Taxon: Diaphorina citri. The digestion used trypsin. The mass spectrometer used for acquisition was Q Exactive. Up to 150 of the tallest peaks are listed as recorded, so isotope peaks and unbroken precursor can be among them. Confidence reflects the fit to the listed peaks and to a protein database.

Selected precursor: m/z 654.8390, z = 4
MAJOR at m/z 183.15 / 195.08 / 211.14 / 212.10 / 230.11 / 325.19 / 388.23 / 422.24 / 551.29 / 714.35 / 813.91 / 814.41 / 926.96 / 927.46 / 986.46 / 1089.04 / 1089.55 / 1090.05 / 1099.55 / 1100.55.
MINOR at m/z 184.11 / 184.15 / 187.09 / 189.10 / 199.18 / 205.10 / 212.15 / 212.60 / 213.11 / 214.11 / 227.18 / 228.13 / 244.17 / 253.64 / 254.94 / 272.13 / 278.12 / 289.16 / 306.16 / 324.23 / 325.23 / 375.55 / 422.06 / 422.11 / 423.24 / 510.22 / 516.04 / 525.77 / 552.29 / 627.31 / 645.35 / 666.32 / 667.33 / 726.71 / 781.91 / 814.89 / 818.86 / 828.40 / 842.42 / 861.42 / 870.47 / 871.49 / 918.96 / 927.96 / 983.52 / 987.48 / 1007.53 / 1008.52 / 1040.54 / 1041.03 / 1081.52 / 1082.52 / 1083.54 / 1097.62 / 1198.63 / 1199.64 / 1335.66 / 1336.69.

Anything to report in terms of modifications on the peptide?
No, nothing to report.

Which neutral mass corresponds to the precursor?
2615.327 Da, where the mass equals 4 times (m/z − 1.00728).

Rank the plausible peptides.
TQPLPNLPEGPHHVLSANYYVNR
Probability correct: 99%

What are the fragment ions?
int. PL-CO at 183.15; int. PL-CO M+1 at 184.15; int. PL at 211.14; b2-H2O at 212.10; int. PL M+1 at 212.15; b2-H2O M+1 at 213.11; int. NL at 228.13; b2 at 230.11; y2-NH3 at 272.13; int. NY at 278.12; y2 at 289.16; int. LPN at 325.19; y3 at 388.23; b4-H2O at 422.24; b4-H2O M+1 at 423.24; y4 at 551.29; y4 M+1 at 552.29; y5 at 714.35; y14^2 at 813.91; y14^2 M+1 at 814.41; y6 at 828.40; y16^2 at 926.96; y16^2 M+1 at 927.46; y16^2 M+2 at 927.96; y8 at 986.46; y9-NH3 at 1082.52; y19^2 at 1089.04; y19^2 M+1 at 1089.55; y19^2 M+2 at 1090.05; y9 at 1099.55; y9 M+1 at 1100.55; y10 at 1198.63; y10 M+1 at 1199.64; y11 at 1335.66

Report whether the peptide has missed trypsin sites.
No.

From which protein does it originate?
NADH dehydrogenase [ubiquinone] 1 alpha subcomplex subunit 7 (LOC103510596, A0A1S3D3C5), residues 44 to 66.

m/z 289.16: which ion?
Assignment for m/z 289.16: y2, i.e. the last 2 residues (NR), charge 1+.